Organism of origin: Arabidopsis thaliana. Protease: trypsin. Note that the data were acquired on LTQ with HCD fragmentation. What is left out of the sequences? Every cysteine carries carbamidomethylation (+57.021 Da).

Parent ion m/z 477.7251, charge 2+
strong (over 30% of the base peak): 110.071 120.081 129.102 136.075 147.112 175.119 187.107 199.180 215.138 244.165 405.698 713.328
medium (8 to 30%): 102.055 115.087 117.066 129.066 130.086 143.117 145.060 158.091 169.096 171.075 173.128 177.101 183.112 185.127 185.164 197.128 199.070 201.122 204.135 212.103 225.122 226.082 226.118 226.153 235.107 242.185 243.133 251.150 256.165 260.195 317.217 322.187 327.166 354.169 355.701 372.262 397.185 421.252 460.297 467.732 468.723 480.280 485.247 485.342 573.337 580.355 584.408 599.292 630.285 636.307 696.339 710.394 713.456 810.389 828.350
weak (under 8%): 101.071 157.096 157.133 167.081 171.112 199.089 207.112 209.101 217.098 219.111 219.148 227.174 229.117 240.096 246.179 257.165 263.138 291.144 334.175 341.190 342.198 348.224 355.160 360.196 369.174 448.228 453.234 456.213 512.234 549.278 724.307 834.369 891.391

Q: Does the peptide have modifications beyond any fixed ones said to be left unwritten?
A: No modification to report.

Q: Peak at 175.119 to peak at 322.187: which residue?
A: A difference of 147.068 is observed; it matches phenylalanine (F), residue mass 147.068.

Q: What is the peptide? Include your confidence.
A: GSPNNYFR (99%)

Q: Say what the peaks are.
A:
117.07 → a2
120.08 → Imm-F
136.08 → Imm-Y
145.06 → b2
158.09 → y1-NH3
175.12 → y1
322.19 → y2
397.19 → y6-NH3²⁺
405.70 → y6²⁺
468.72 → prec-H2O²⁺
485.25 → y3
599.29 → y4
713.33 → y5
810.39 → y6

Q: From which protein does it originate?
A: Protein SPIRAL1-like 3 (SP1L3, Q9S7P8), residues 72 to 79.

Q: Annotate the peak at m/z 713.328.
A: The m/z 713.328 peak is y5, meaning the last 5 residues (NNYFR), charge 1+.